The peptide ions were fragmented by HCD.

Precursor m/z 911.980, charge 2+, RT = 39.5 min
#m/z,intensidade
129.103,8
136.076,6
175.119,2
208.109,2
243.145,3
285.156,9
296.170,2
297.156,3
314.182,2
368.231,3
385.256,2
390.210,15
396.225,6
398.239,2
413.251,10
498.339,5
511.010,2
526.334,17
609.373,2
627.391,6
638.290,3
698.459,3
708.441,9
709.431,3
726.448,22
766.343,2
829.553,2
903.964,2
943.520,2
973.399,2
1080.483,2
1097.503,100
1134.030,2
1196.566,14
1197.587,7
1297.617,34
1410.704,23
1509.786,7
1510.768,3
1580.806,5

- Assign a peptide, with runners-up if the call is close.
  KNAVITVPAYFNDSQR (0.99)

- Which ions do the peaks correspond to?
  136.076 = imm. Y; 175.119 = y(1); 243.145 = b(2); 285.156 = int. NAV; 296.170 = b(3)-H2O; 297.156 = b(3)-NH3; 314.182 = b(3); 385.256 = a(4); 390.210 = y(3); 396.225 = b(4)-NH3; 398.239 = int. NAVI; 413.251 = b(4); 498.339 = a(5); 526.334 = b(5); 609.373 = b(6)-H2O; 698.459 = a(7); 708.441 = b(7)-H2O; 709.431 = b(7)-NH3; 726.448 = b(7); 766.343 = y(6); 1080.483 = y(9)-NH3; 1097.503 = y(9); 1196.566 = y(10); 1297.617 = y(11); 1410.704 = y(12); 1509.786 = y(13); 1580.806 = y(14)

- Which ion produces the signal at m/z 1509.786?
  At m/z 1509.786 the ion is y(13), which denotes the last 13 residues (VITVPAYFNDSQR), charge 1+.